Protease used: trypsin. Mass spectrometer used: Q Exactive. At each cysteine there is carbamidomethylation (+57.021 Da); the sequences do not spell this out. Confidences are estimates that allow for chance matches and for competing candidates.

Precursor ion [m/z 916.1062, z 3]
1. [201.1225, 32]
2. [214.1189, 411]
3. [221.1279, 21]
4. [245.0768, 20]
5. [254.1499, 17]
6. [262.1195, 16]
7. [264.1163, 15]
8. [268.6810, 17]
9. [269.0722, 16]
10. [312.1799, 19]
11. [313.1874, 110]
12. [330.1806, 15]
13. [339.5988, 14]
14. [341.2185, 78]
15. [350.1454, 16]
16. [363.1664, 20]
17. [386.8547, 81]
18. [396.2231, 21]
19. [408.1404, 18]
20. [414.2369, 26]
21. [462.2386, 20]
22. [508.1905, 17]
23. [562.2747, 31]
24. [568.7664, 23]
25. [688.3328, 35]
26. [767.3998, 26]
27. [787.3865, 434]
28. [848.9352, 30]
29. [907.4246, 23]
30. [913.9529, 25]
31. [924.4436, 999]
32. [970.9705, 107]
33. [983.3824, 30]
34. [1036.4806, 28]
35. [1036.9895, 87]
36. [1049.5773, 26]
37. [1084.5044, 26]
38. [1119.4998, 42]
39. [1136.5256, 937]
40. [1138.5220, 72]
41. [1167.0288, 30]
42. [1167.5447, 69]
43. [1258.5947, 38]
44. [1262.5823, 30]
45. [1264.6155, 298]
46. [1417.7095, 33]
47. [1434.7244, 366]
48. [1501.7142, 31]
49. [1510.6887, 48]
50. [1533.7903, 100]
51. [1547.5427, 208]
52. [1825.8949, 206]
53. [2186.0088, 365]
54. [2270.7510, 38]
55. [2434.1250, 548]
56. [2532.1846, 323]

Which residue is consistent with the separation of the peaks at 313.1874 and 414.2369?
Observed 101.0495, residue mass 101.0477, matched to threonine (T).

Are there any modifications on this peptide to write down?
No.

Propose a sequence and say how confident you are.
NVVTFNMDEYVGLKPDHPQSYHR
Chance of being right: 99%

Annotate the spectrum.
internal VT	201.1225
b2	214.1189
internal DE	245.0768
internal FN	262.1195
y2	312.1799
b3	313.1874
internal PDH	350.1454
internal TFN	363.1664
b4-H2O	396.2231
internal DEY	408.1404
b4	414.2369
internal VTFN	462.2386
internal FNMD	508.1905
y4	562.2747
y9++	568.7664
y13++	767.3998
y6	787.3865
y14++	848.9352
y7-NH3	907.4246
y7	924.4436
y16++	970.9705
y17++	1036.4806
b19-NH3++	1084.5044
y9-NH3	1119.4998
y9	1136.5256
y21-NH3++	1258.5947
y10	1264.6155
y12-NH3	1417.7095
y12	1434.7244
y13	1533.7903
y15	1825.8949
y18	2186.0088
y20	2434.1250

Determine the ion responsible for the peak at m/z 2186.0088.
The peak at m/z 2186.0088 is y18: the last 18 residues (NMDEYVGLKPDHPQSYHR), charge 1+.

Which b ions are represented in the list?
b2, b3 and b4.

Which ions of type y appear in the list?
y2, y4, y6, y7, y9, y10, y12, y13, y14, y15, y16, y17, y18 and y20.

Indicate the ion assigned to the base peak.
That's y7 at m/z 924.4436, in other words the last 7 residues (HPQSYHR), charge 1+.